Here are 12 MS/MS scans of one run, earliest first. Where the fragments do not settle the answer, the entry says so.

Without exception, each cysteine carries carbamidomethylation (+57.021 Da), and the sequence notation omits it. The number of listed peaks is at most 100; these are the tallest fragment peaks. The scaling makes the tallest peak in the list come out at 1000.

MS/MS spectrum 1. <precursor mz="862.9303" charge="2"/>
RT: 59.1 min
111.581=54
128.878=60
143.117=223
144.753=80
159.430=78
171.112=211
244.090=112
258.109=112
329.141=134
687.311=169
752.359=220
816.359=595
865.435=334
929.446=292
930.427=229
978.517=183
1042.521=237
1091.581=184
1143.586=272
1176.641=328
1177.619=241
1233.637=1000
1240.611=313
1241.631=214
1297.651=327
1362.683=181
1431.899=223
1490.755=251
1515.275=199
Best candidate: AVAGEGPTLIETM[Oxidation]TYR
Chance of being right: 99%
Ion assignments:
m/z 143.117: a2
m/z 171.112: b2
m/z 258.109: internal-AGE
m/z 687.311: y5
m/z 752.359: y6-CH4SO
m/z 816.359: y6
m/z 929.446: y7
m/z 1042.521: y8
m/z 1143.586: y9
m/z 1240.611: y10
m/z 1297.651: y11
m/z 1362.683: y12-CH4SO
m/z 1490.755: y14-CH4SO

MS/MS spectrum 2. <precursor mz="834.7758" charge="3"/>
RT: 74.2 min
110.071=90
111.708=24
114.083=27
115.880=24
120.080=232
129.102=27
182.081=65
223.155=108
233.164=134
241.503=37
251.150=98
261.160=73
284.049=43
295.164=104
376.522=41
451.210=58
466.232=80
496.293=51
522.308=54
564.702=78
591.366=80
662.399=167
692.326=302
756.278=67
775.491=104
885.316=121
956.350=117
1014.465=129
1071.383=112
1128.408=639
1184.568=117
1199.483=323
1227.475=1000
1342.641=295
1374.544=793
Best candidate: HILNLAIGGTAVGTGINAHPEFGDK
Chance of being right: 90%
Ion assignments:
m/z 110.071: imm. H
m/z 120.080: imm. F
m/z 129.102: y1-H2O
m/z 223.155: a2
m/z 251.150: b2
m/z 466.232: y4
m/z 522.308: b11-H2O^2
m/z 591.366: b5
m/z 662.399: b6
m/z 692.326: y6
m/z 775.491: b7
m/z 1014.465: y9
m/z 1184.568: y11
m/z 1342.641: y13

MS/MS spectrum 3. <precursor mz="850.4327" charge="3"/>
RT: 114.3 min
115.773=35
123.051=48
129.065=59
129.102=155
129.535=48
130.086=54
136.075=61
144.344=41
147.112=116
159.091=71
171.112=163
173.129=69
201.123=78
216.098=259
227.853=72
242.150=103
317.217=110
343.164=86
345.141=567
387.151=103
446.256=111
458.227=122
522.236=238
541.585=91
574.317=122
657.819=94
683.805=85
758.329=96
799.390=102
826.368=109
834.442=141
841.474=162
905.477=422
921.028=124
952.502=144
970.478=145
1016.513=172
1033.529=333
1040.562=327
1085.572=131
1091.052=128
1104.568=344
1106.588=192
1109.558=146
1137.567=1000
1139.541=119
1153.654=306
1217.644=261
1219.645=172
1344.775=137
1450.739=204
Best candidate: TNEIAGDGTTTATVLAQAM[Oxidation]IQEGLK
Chance of being right: 99%
Ion assignments:
m/z 129.102: y1-H2O
m/z 130.086: y1-NH3
m/z 147.112: y1
m/z 216.098: b2
m/z 242.150: internal-IAG
m/z 317.217: y3
m/z 345.141: b3
m/z 446.256: y4
m/z 458.227: b4
m/z 574.317: y5
m/z 758.329: b8
m/z 834.442: y7
m/z 841.474: y8-CH4SO
m/z 905.477: y8
m/z 1016.513: y9-NH3
m/z 1033.529: y9
m/z 1104.568: y10
m/z 1153.654: y11-CH4SO
m/z 1217.644: y11

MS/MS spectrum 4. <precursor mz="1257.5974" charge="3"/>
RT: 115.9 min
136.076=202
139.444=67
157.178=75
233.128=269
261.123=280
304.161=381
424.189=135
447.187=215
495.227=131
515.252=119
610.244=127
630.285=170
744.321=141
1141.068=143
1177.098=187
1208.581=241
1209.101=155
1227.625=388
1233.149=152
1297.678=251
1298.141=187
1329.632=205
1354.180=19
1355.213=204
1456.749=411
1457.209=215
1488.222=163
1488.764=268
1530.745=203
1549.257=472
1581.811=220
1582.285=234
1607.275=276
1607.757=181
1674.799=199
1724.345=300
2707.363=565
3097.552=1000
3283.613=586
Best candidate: YPYADGEGFIEIATTRPETM[Oxidation]LGDTAIVVNPNDER
Chance of being right: 90%
Ion assignments:
m/z 136.076: imm. Y
m/z 233.128: a2
m/z 261.123: b2
m/z 304.161: y2
m/z 424.189: b3
m/z 447.187: internal-PYAD
m/z 495.227: b4
m/z 610.244: b5
m/z 630.285: y5
m/z 744.321: y6
m/z 1208.581: y22^2
m/z 1227.625: y11
m/z 1329.632: y24^2
m/z 1488.222: y27^2
m/z 2707.363: y25-CH4SO

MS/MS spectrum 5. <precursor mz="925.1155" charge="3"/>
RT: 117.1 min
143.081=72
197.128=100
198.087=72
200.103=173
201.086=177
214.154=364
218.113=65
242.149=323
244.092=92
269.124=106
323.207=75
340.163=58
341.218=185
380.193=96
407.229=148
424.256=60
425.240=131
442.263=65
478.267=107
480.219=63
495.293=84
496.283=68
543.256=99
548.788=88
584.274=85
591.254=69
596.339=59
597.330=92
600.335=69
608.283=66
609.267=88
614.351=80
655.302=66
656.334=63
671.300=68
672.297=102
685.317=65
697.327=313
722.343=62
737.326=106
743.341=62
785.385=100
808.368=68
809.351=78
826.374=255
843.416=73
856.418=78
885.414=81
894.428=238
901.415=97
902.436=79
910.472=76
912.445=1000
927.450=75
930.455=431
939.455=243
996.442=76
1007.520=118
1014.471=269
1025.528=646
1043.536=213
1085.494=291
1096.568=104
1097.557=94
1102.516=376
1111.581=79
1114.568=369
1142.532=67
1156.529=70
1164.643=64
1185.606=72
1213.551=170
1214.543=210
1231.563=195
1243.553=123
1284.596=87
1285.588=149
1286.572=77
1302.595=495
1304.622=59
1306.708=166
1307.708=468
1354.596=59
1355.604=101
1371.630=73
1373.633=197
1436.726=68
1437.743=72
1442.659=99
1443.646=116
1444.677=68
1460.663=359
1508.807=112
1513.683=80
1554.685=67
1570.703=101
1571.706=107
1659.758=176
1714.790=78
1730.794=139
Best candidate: QIVTATGDGSIAAQSAAEYIEHLNDQA
Chance of being right: 99%
Ion assignments:
m/z 143.081: internal-AA
m/z 200.103: y2-H2O
m/z 201.086: y2-NH3
m/z 214.154: a2
m/z 218.113: y2
m/z 242.149: b2
m/z 244.092: internal-DQ
m/z 323.207: b3-H2O
m/z 340.163: y6-H2O^2
m/z 341.218: b3
m/z 380.193: internal-IEH
m/z 424.256: b4-H2O
m/z 425.240: b4-NH3
m/z 442.263: b4
m/z 480.219: internal-HLND
m/z 495.293: b5-H2O
m/z 543.256: internal-YIEH
m/z 596.339: b6-H2O
m/z 597.330: b6-NH3
m/z 614.351: b6
m/z 697.327: y6
m/z 809.351: y7-NH3
m/z 826.374: y7
m/z 843.416: b9
m/z 912.445: b10-H2O
m/z 930.455: b10
m/z 939.455: y8
m/z 1025.528: b11-H2O
m/z 1043.536: b11
m/z 1085.494: y9-NH3
m/z 1096.568: b12-H2O
m/z 1097.557: b12-NH3
m/z 1102.516: y9
m/z 1114.568: b12
m/z 1185.606: b13
m/z 1213.551: y10-H2O
m/z 1214.543: y10-NH3
m/z 1231.563: y10
m/z 1284.596: y11-H2O
m/z 1302.595: y11
m/z 1373.633: y12
m/z 1442.659: y13-H2O
m/z 1443.646: y13-NH3
m/z 1460.663: y13
m/z 1570.703: y14-H2O
m/z 1571.706: y14-NH3
m/z 1659.758: y15
m/z 1730.794: y16

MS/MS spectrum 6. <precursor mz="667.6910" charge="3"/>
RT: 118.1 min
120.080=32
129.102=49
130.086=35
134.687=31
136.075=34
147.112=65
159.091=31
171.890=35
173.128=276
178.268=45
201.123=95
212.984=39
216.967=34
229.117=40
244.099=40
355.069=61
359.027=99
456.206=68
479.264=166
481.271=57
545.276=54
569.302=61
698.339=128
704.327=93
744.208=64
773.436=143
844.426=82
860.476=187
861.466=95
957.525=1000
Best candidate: TVDALM[Oxidation]GLNLPSGVDIEIK
Chance of being right: 90%
Ion assignments:
m/z 129.102: y1-H2O
m/z 130.086: y1-NH3
m/z 147.112: y1
m/z 173.128: a2
m/z 201.123: b2
m/z 229.117: internal-DI
m/z 456.206: internal-PSGVD
m/z 479.264: y9^2
m/z 704.327: b7
m/z 773.436: y7
m/z 860.476: y8
m/z 957.525: y9

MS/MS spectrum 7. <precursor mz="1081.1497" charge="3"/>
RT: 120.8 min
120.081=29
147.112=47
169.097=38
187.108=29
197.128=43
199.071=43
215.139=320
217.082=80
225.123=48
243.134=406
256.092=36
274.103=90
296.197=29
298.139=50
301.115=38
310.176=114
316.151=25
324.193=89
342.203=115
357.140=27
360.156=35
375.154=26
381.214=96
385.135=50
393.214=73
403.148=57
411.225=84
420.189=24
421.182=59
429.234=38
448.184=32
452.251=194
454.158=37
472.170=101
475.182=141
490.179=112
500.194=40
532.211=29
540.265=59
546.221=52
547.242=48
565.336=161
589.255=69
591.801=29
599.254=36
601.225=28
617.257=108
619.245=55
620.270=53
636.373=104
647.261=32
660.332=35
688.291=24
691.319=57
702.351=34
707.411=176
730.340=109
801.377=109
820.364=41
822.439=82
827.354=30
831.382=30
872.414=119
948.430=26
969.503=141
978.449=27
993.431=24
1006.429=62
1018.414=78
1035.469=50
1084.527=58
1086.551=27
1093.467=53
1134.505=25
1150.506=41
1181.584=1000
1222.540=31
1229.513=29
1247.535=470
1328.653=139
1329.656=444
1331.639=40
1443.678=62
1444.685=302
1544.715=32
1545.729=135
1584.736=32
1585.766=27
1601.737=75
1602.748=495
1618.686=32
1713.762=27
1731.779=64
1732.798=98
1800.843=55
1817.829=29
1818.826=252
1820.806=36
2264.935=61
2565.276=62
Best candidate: DQGFVILGFPCNQFGGQEPGSGEEAAQNCK
Chance of being right: 90%
Ion assignments:
m/z 120.081: imm. F
m/z 147.112: y1
m/z 301.115: b3
m/z 420.189: a4
m/z 421.182: y3
m/z 448.184: b4
m/z 532.211: y4-NH3
m/z 547.242: b5
m/z 620.270: y5
m/z 660.332: b6
m/z 691.319: y6
m/z 820.364: y7
m/z 1006.429: y9
m/z 1093.467: y10
m/z 1229.513: y12-H2O
m/z 1247.535: y12
m/z 1618.686: y16
m/z 2264.935: y21
Looks chimeric with: EIVSEGTDFPDFDAALAAYK/2 at m/z 1080.01, with b2 243.134, y2 310.176, b3 342.203, y3 381.214, b4 429.234, y4 452.251, y5 565.336, y6 636.373, y7 707.411, y8 822.439, y9 969.503, b9 978.449, y10 1084.527, y11 1181.584, y12 1328.653, y13 1443.678, y17 1817.829

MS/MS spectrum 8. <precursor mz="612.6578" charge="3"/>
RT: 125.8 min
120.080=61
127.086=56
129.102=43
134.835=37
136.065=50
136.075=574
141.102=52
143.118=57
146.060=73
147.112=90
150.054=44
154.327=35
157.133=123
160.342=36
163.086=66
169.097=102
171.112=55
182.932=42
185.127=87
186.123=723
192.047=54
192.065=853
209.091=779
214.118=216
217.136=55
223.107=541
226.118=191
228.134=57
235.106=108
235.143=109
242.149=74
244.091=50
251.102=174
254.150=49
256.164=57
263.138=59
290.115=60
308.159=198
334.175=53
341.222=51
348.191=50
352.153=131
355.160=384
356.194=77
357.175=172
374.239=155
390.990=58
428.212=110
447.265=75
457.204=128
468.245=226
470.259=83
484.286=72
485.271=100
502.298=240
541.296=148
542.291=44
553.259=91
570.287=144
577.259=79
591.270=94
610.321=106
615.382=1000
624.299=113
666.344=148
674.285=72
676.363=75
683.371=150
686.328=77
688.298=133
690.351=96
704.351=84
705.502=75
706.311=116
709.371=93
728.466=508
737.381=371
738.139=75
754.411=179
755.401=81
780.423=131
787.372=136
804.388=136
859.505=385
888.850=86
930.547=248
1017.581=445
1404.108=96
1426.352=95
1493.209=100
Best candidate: SYTPQEISAMILQNLK
Chance of being right: 99%
Ion assignments:
m/z 129.102: y1-H2O
m/z 136.075: imm. Y
m/z 147.112: y1
m/z 223.107: a2
m/z 251.102: b2
m/z 290.115: internal-SAM
m/z 352.153: b3
m/z 355.160: internal-PQE
m/z 356.194: internal-LQN
m/z 374.239: y3
m/z 468.245: internal-PQEI
m/z 484.286: y4-H2O
m/z 485.271: y4-NH3
m/z 502.298: y4
m/z 577.259: b5
m/z 615.382: y5
m/z 688.298: b6-H2O
m/z 706.311: b6
m/z 728.466: y6
m/z 859.505: y7
m/z 930.547: y8
m/z 1017.581: y9

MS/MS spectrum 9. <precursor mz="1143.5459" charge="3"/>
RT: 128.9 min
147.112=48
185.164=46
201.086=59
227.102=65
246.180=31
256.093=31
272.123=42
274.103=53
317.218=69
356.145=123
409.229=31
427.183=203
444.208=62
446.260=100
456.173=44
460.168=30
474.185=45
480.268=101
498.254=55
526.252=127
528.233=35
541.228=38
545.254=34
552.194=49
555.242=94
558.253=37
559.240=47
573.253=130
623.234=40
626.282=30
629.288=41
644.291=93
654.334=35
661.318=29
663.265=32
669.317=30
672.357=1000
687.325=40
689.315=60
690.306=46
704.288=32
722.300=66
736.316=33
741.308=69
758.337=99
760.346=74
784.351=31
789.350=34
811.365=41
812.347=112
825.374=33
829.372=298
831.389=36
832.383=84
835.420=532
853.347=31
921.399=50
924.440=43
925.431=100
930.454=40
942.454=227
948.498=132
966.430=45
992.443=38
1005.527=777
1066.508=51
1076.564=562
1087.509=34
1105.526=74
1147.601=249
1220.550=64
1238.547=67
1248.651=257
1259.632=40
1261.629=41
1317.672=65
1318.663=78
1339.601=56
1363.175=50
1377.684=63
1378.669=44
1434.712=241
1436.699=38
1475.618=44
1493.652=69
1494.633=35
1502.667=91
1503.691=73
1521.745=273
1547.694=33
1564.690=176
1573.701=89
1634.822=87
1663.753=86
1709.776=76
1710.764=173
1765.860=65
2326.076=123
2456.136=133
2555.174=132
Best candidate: AEASDVANAIYDGTDAVMLSGETAAGLYPEEAVK
Chance of being right: 99%
Ion assignments:
m/z 147.112: y1
m/z 201.086: b2
m/z 227.102: internal-PE
m/z 246.180: y2
m/z 256.093: internal-ASD-H2O
m/z 272.123: b3
m/z 274.103: internal-ASD
m/z 317.218: y3
m/z 356.145: internal-PEE
m/z 427.183: internal-PEEA
m/z 446.260: y4
m/z 456.173: b5-H2O
m/z 474.185: b5
m/z 526.252: internal-PEEAV
m/z 545.254: a6
m/z 555.242: b6-H2O
m/z 573.253: b6
m/z 626.282: b7-H2O
m/z 644.291: b7
m/z 654.334: y6-H2O
m/z 672.357: y6
m/z 741.308: b8-NH3
m/z 758.337: b8
m/z 811.365: b9-H2O
m/z 812.347: b9-NH3
m/z 829.372: b9
m/z 835.420: y7
m/z 924.440: b10-H2O
m/z 925.431: b10-NH3
m/z 942.454: b10
m/z 948.498: y8
m/z 1005.527: y9
m/z 1076.564: y10
m/z 1087.509: b11-H2O
m/z 1105.526: b11
m/z 1147.601: y11
m/z 1220.550: b12
m/z 1248.651: y12
m/z 1377.684: y13
m/z 1434.712: y14
m/z 1475.618: b15-H2O
m/z 1493.652: b15
m/z 1521.745: y15
m/z 1564.690: b16
m/z 1634.822: y16
m/z 1663.753: b17
m/z 1765.860: y17

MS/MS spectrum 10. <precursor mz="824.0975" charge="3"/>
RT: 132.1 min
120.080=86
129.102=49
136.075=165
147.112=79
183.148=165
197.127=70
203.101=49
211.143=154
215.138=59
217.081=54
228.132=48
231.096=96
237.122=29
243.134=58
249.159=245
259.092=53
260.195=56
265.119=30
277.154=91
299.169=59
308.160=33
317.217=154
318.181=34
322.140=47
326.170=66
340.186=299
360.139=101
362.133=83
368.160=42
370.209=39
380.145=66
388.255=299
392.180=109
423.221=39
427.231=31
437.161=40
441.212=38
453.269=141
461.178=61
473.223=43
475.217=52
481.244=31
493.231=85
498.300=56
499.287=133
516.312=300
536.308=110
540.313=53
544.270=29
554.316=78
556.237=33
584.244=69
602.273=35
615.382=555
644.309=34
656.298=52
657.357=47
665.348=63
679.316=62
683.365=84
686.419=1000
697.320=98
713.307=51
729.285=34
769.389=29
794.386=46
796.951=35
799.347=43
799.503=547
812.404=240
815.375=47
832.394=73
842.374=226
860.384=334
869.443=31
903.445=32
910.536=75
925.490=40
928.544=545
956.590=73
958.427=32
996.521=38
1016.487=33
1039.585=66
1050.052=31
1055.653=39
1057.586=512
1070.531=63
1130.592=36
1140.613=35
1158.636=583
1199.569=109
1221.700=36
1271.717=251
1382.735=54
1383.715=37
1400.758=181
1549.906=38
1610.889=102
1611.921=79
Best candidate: LYDTYGFPIELTEEIAVQAGLK
Chance of being right: 99%
Ion assignments:
m/z 120.080: imm. F
m/z 129.102: y1-H2O
m/z 136.075: imm. Y
m/z 147.112: y1
m/z 183.148: internal-PI-CO
m/z 197.127: internal-LT-H2O
m/z 203.101: internal-TE-CO
m/z 211.143: internal-PI
m/z 215.138: internal-LT
m/z 217.081: internal-DT
m/z 228.132: internal-VQ
m/z 231.096: internal-TE
m/z 237.122: internal-TY-CO
m/z 243.134: internal-IE
m/z 249.159: a2
m/z 259.092: internal-EE
m/z 260.195: y2
m/z 265.119: internal-TY
m/z 277.154: b2
m/z 299.169: internal-AVQ
m/z 317.217: y3
m/z 322.140: internal-TYG
m/z 340.186: internal-PIE
m/z 360.139: internal-TEE
m/z 362.133: internal-YDT-H2O
m/z 368.160: internal-YGF
m/z 370.209: internal-AVQA
m/z 380.145: internal-YDT
m/z 388.255: y4
m/z 392.180: b3
m/z 453.269: internal-PIEL
m/z 473.223: internal-ELTE
m/z 475.217: b4-H2O
m/z 493.231: b4
m/z 499.287: y5-NH3
m/z 516.312: y5
m/z 554.316: internal-PIELT
m/z 615.382: y6
m/z 656.298: b5
m/z 686.419: y7
m/z 713.307: b6
m/z 796.951: y15-H2O^2
m/z 799.503: y8
m/z 842.374: b7-H2O
m/z 860.384: b7
m/z 910.536: y9-H2O
m/z 928.544: y9
m/z 1039.585: y10-H2O
m/z 1057.586: y10
m/z 1140.613: y11-H2O
m/z 1158.636: y11
m/z 1199.569: b10
m/z 1271.717: y12
m/z 1382.735: y13-H2O
m/z 1400.758: y13
m/z 1610.889: y15

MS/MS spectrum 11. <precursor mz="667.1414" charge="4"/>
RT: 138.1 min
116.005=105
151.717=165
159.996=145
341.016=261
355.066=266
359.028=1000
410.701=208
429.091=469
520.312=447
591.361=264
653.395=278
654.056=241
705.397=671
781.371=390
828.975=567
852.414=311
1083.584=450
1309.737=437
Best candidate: LGANAILGVSIAVARAAADLLGQPLYK
Chance of being right: 60%
Ion assignments:
m/z 520.312: y4
m/z 653.395: b7
m/z 705.397: y6
m/z 828.975: y16^2

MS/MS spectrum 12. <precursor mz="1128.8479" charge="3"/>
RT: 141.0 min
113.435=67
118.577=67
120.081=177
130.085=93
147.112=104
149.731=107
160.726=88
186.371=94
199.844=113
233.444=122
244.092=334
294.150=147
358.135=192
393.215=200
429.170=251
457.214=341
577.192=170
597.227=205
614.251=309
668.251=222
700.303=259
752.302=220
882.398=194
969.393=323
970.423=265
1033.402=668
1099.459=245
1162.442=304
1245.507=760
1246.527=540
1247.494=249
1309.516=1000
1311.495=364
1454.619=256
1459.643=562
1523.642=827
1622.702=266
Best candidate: NENANAATALTDVTTQFVTIFESMDNEYM[Oxidation]K
Chance of being right: 90%
Ion assignments:
m/z 120.081: imm. F
m/z 130.085: y1-NH3
m/z 147.112: y1
m/z 244.092: b2
m/z 294.150: y2
m/z 358.135: b3
m/z 393.215: y3-CH4SO
m/z 429.170: b4
m/z 457.214: y3
m/z 597.227: b6-NH3
m/z 614.251: b6
m/z 668.251: b7-NH3
m/z 700.303: y5
m/z 1033.402: y8
m/z 1162.442: y9
m/z 1245.507: y10-CH4SO
m/z 1309.516: y10
m/z 1459.643: y12-CH4SO
m/z 1523.642: y12
m/z 1622.702: y13

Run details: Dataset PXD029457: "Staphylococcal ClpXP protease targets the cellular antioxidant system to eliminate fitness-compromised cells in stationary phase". Sample species: Staphylococcus aureus. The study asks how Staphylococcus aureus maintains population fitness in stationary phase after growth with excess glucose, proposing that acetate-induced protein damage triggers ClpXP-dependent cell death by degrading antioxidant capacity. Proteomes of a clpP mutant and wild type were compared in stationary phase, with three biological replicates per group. Digestion was done with trypsin. The instrument used was Orbitrap Fusion Lumos.